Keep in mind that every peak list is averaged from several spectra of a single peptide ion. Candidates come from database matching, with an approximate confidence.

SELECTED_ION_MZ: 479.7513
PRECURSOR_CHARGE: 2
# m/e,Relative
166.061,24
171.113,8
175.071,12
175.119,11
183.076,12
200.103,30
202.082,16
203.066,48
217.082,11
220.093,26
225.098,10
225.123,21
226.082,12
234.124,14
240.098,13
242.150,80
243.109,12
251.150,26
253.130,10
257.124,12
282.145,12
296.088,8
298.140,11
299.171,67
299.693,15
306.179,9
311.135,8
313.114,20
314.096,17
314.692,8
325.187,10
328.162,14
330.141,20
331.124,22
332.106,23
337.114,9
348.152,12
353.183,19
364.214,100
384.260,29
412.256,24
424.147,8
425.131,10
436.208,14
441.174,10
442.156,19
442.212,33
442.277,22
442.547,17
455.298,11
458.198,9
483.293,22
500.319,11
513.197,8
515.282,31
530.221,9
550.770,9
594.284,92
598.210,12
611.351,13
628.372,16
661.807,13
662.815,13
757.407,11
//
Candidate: LQGIAQQNS [near certain]
Elemental formula: C39H67N13O15
Explained intensity: 36%
Identified fragments:
ion	m/z
y2-H2O	202.082
y2-NH3	203.066
y2	220.093
b2-NH3	225.123
b2	242.150
b3-NH3	282.145
b3	299.171
AQQ internal	328.162
y3-H2O	330.141
y3-NH3	331.124
y3	348.152
a4	384.260
b4	412.256
a5	455.298
y4-H2O	458.198
b5	483.293
y5-NH3	530.221
b6	611.351

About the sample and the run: The sample originates from Escherichia coli. Peptides were fragmented with HCD.